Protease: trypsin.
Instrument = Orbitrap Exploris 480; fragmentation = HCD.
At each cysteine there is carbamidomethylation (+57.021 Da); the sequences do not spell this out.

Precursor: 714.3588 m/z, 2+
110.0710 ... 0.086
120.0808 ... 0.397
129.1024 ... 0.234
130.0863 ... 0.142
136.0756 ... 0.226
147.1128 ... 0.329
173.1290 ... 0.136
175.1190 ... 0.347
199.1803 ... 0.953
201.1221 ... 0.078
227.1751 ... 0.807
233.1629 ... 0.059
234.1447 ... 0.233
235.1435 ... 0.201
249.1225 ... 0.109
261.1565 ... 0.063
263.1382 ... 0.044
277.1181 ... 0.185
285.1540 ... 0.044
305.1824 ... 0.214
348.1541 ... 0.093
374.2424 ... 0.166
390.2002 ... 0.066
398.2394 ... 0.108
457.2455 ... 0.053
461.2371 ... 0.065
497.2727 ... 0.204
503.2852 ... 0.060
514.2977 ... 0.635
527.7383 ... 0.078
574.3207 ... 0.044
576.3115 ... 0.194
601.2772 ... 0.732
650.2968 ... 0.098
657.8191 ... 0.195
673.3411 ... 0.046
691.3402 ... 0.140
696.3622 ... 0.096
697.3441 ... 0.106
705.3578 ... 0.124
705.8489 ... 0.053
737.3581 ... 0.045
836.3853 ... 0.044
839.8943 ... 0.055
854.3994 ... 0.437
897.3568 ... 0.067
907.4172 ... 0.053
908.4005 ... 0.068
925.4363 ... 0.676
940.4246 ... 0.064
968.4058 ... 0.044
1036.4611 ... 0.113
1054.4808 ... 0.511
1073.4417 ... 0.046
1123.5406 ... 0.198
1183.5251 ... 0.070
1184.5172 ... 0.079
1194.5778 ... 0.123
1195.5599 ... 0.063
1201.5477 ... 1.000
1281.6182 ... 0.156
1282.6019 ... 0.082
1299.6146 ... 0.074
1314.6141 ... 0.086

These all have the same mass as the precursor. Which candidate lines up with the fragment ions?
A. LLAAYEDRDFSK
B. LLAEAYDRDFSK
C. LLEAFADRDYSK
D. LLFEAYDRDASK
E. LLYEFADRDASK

D; LLFEAYDRDASK. Count the b and y ions that match: 9 for A, 9 for B, 11 for C, 19 for D and 13 for E.

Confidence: almost certain, 99%
Fragment ions:
1201.5477: y10
199.1803: a2
227.1751: b2
601.2772: y10++
925.4363: y8
1054.4808: y9
854.3994: y7
120.0808: immonium F
147.1128: y1
129.1024: y1-H2O
234.1447: y2
136.0756: immonium Y
305.1824: y3
1123.5406: b9
657.8191: y11++
576.3115: y5
277.1181: internal-FE
374.2424: b3
1281.6182: b11
130.0863: y1-NH3
691.3402: y6
705.3578: precursor-H2O++
1194.5778: b10
1036.4611: y9-H2O
249.1225: internal-FE-CO
348.1541: internal-FEA
1184.5172: y10-NH3
527.7383: y9++
390.2002: internal-LFE
461.2371: internal-LFEA
503.2852: b4
907.4172: y8-H2O
705.8489: precursor-NH3++
574.3207: b5
836.3853: y7-H2O